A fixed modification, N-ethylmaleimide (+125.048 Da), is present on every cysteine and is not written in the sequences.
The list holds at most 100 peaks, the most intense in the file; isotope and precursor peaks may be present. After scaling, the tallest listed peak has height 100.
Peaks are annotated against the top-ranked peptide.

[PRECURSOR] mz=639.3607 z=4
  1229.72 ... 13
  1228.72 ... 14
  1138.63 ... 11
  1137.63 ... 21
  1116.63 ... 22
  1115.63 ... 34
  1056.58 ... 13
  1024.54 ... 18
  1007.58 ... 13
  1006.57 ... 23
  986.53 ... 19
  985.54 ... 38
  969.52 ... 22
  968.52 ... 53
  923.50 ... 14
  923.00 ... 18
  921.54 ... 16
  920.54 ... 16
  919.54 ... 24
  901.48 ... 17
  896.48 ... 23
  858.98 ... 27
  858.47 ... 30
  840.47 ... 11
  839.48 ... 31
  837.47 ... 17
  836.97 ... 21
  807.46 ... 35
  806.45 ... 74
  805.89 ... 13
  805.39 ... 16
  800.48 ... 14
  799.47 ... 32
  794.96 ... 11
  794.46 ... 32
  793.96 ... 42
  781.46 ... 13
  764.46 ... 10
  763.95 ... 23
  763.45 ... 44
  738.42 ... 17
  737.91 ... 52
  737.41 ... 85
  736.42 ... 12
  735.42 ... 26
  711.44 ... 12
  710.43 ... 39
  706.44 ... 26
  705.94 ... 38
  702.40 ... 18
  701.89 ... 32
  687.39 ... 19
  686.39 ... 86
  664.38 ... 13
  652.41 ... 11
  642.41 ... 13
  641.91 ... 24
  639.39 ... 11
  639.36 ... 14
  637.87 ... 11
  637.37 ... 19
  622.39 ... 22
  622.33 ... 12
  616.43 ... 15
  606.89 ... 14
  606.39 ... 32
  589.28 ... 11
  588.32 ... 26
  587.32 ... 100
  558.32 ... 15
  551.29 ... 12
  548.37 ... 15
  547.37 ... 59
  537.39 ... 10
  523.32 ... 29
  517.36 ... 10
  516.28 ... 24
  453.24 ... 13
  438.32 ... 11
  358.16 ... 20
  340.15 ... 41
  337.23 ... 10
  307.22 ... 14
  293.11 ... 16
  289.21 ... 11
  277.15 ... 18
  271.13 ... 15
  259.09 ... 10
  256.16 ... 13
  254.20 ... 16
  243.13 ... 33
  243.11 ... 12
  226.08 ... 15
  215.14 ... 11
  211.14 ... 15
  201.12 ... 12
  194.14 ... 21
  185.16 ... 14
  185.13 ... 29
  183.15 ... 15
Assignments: 254.20 is y2 +VK(+8.01), 438.32 is y4 +AI, 537.39 is y5 +V, 652.41 is y6 +D, 781.46 is y7 +E, 896.48 is y8 +D, 1024.54 is y9 +Q, 1137.63 is y10 +L, 637.37 is y11^2 +K(+8.01), 701.89 is y12^2 +E, 737.41 is y13^2 +A, 793.96 is y14^2 +L, 858.47 is y15^2 +E, 923.00 is y16^2 +E, 337.23 is b3 +K(+8.01)LS, 547.37 is b5 +PI, 710.43 is b6 +Y, 839.48 is b7 +E, 968.52 is b8 +E, 639.36 is precursor^4, 548.37 is b5+i, 637.87 is y11^2+i, 702.40 is y12^2+i, 711.44 is b6+i, 737.91 is y13^2+i, 738.42 is y13^2+2i, 794.46 is y14^2+i, 794.96 is y14^2+2i, 840.47 is b7+i, 858.98 is y15^2+i, 923.50 is y16^2+i, 969.52 is b8+i, 1138.63 is y10+i
Putative IDs:
1) K(+8.01)LSPIYEELAEK(+8.01)LQDEDVAIVK(+8.01) [99%]
PTMs: a heavy SILAC label on K1, a heavy SILAC label on K12 and a heavy SILAC label on K22 | Intensity explained: 35% | Protein match: Protein disulfide-isomerase (ERp60, Q3YMU0) | Residues: 399-420 | Precursor neutral mass: 2553.414 Da

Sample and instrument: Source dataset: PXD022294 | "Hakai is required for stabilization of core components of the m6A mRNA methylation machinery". The sample originates from Drosophila melanogaster. Sample details: strain: S2R+; material: cells; silac mix: Hakai knockdown (heavy) vs lacZ control knockdown (light), forward. Peptides were generated by digestion with trypsin. These are HCD spectra acquired on Q Exactive Plus.